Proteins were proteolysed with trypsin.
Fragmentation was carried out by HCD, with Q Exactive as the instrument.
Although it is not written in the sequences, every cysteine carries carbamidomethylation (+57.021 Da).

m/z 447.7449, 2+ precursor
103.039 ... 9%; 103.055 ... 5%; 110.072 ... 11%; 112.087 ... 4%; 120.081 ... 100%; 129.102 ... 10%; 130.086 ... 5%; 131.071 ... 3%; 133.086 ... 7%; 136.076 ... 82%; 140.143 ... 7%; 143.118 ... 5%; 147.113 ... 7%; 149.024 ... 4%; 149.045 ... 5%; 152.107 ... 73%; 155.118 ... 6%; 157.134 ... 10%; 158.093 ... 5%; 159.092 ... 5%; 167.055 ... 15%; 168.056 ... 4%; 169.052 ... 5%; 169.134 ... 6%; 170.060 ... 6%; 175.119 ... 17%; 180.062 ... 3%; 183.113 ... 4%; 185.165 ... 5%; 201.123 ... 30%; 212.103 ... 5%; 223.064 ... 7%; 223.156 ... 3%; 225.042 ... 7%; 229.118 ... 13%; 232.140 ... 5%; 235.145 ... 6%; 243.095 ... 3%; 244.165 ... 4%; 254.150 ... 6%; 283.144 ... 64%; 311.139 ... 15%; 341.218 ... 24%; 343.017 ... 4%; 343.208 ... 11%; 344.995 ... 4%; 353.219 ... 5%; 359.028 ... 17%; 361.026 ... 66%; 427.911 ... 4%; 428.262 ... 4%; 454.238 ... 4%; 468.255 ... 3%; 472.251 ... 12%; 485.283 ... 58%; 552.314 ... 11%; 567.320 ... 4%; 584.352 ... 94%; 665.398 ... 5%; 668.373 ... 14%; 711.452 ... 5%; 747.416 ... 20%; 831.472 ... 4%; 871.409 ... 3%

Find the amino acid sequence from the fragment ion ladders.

Precursor m/z = 447.7449, charge = 2+, neutral mass = 893.475 Da.

y ladder, starting at 19.018 for water plus a proton, read from the C-terminus:
y1 175.119: +156.101 = R
y2 232.140: +57.021 = G
y ion 428.262: +196.122 = tentatively P + V, order unknown
y ion 485.283: +57.021 = G
y ion 584.352: +99.069 = V
y ion 747.416: +163.064 = Y
Step from the last y ion to MH+: 147.07 = F

From these steps alone: FYVG<gap 196.122>GR.

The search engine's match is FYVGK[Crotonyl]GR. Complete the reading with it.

K[Crotonyl] weighs 196.121, for the gap of 196.122.
The peptide's calculated mass is 893.476 Da.

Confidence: high, 99%
Annotated peaks: [(175.119, "y1"), (232.140, "y2"), (428.262, "y3"), (485.283, "y4"), (584.352, "y5"), (747.416, "y6"), (311.139, "b2"), (158.093, "y1-NH3"), (468.255, "y4-NH3"), (567.320, "y5-NH3"), (283.144, "a2"), (254.150, "internal-GK[Crotonyl]"), (353.219, "internal-VGK[Crotonyl]"), (112.087, "R-NH3 immonium"), (120.081, "F immonium"), (136.076, "Y immonium")]